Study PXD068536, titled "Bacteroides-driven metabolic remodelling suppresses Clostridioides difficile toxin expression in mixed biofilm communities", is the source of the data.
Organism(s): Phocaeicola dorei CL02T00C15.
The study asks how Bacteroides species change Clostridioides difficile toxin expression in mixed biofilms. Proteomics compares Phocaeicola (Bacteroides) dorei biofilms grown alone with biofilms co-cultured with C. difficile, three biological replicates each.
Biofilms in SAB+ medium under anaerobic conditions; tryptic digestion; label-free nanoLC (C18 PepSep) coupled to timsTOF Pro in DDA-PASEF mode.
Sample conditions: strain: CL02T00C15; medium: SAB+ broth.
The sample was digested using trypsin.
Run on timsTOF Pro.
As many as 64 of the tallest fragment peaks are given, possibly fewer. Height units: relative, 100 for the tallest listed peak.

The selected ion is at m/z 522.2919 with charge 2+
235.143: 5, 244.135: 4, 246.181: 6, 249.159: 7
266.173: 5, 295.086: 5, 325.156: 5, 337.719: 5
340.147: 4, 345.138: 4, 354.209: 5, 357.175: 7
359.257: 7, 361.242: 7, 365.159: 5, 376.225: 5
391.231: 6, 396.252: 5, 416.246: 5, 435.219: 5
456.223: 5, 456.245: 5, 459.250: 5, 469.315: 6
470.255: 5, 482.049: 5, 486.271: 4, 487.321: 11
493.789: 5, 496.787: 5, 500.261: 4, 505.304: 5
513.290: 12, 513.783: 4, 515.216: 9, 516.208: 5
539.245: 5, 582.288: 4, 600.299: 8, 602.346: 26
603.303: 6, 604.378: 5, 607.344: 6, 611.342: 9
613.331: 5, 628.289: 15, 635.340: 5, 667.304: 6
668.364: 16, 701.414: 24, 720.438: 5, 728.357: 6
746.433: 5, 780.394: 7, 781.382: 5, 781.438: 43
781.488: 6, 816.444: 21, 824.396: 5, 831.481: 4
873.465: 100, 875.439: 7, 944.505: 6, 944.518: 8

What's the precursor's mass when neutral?
1042.569 Da, i.e. (m/z − 1.00728) × 2.

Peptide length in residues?
The peptide has 9 residues.

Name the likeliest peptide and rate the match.
VYLGSYTLK [99%]

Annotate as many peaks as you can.
235.143 is a_2, 361.242 is y_3, 376.225 is b_3, 391.231 is y_7(2+), 513.290 is p-H2O(2+), 513.783 is p-NH3(2+), 611.342 is y_5, 668.364 is y_6, 781.438 is y_7, 944.505 is y_8

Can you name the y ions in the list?
y3, y5, y6, y7 and y8.

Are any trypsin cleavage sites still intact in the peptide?
The peptide contains none.

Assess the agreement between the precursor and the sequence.
With a calculated m/z of 522.2922, the error comes to -0.6 ppm.